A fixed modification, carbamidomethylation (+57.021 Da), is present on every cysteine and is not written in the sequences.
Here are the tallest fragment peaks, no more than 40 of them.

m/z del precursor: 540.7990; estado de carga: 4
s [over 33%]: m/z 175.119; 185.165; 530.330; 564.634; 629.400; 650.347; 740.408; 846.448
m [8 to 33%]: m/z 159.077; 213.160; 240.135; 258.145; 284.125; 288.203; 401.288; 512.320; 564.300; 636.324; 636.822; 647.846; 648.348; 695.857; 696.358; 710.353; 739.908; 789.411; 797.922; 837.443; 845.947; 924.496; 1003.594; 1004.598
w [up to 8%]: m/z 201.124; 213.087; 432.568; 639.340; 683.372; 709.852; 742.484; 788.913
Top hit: not identified
Observed mass: 2159.167 Da

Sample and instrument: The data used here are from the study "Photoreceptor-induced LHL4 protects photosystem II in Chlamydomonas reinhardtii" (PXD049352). The sample is from Chlamydomonas reinhardtii. Proteolytic enzyme: trypsin. The mass spectrometer was Orbitrap Exploris 480.